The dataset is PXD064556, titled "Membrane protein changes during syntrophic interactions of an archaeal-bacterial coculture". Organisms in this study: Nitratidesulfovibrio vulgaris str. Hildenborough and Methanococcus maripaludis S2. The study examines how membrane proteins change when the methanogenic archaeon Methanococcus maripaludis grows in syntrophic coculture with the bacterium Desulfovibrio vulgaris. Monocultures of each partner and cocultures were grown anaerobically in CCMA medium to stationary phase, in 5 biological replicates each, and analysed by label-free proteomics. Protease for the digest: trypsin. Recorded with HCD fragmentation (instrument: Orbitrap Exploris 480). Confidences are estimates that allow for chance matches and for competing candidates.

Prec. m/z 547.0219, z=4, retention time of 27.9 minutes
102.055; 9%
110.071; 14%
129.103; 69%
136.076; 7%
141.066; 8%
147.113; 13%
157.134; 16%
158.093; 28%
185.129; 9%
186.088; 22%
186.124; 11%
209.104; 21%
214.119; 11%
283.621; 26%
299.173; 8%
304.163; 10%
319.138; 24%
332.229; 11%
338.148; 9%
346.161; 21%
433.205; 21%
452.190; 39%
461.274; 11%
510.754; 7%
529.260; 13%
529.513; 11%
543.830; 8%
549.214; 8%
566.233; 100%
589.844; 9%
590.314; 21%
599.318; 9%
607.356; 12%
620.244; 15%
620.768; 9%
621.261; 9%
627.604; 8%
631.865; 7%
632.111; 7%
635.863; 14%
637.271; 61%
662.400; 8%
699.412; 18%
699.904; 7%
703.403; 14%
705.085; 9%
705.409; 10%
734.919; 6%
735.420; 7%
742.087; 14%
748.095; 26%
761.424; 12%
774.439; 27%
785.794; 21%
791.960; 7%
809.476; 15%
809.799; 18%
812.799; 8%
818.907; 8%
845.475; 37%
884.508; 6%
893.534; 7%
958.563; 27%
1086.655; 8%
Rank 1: AGEYKEFYHDAISKIEER
Est. probability: 90%
Modified residues: none
Elemental formula: C98H145N25O32
Mass error: +4.5 ppm
Source protein: Uncharacterized protein (MMP0182, Q6M0T6)
Location: 38-55
Protein's organism: Methanococcus maripaludis
Observed mass: 2184.058 Da
What each peak is:
  102.055 imm E
  110.071 imm H
  136.076 imm Y
  158.093 y1-NH3
  304.163 y2
  433.205 y3
  529.260 y4-NH3
  590.314 y10-H2O++
  599.318 y10++
  620.768 b10++
  761.424 y6
  818.907 y13++